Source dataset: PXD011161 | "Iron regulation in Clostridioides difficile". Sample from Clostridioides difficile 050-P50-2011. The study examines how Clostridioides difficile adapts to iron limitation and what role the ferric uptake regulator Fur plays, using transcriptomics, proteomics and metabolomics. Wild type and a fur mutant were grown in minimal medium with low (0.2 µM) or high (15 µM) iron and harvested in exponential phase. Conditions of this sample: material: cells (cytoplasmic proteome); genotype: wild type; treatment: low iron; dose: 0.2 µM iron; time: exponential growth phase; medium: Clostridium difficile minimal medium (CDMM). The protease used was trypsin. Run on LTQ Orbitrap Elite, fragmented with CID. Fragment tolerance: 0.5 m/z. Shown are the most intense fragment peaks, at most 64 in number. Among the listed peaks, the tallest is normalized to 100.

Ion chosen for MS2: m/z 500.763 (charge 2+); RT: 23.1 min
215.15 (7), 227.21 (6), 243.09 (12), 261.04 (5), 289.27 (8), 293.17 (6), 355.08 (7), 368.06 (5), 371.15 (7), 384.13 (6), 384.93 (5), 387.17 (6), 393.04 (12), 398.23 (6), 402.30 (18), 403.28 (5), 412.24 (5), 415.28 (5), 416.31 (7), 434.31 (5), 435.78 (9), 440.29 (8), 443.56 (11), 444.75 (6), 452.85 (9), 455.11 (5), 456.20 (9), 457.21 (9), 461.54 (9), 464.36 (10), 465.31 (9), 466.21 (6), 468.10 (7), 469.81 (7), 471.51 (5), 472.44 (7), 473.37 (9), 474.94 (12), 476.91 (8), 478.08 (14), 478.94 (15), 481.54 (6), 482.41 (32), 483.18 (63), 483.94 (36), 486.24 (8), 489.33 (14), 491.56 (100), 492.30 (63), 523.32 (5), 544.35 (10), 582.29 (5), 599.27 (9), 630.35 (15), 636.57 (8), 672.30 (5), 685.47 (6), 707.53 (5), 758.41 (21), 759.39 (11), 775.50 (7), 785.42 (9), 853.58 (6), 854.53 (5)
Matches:
1. NGAQEVINR	secure
Mods: none | Monoisotopic mass: 999.5098 Da | Matched intensity: 37% | Bond coverage: 5 of 8 | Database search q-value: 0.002 | Taxon: Clostridioides difficile
Fragment ions:
215.15 7 a3
227.21 6 unassigned
243.09 12 b3
261.04 5 unassigned
289.27 8 y2
293.17 6 unassigned
355.08 7 unassigned
368.06 5 unassigned
371.15 7 b4
384.13 6 unassigned
384.93 5 unassigned
387.17 6 unassigned
393.04 12 unassigned
398.23 6 unassigned
402.30 18 y3
403.28 5 y3 iso1
412.24 5 unassigned
415.28 5 y7²⁺
416.31 7 unassigned
434.31 5 unassigned
435.78 9 unassigned
440.29 8 unassigned
443.56 11 unassigned
444.75 6 unassigned
452.85 9 unassigned
455.11 5 unassigned
456.20 9 unassigned
457.21 9 unassigned
461.54 9 unassigned
464.36 10 unassigned
465.31 9 unassigned
466.21 6 unassigned
468.10 7 unassigned
469.81 7 unassigned
471.51 5 unassigned
472.44 7 unassigned
473.37 9 unassigned
474.94 12 unassigned
476.91 8 unassigned
478.08 14 unassigned
478.94 15 unassigned
481.54 6 unassigned
482.41 32 unassigned
483.18 63 b5-NH3
483.94 36 unassigned
486.24 8 unassigned
489.33 14 unassigned
491.56 100 precursor-H2O²⁺
492.30 63 unassigned
523.32 5 unassigned
544.35 10 unassigned
582.29 5 b6-NH3
599.27 9 b6
630.35 15 y5
636.57 8 unassigned
672.30 5 unassigned
685.47 6 unassigned
707.53 5 unassigned
758.41 21 y6
759.39 11 y6 iso1
775.50 7 unassigned
785.42 9 unassigned
853.58 6 unassigned
854.53 5 unassigned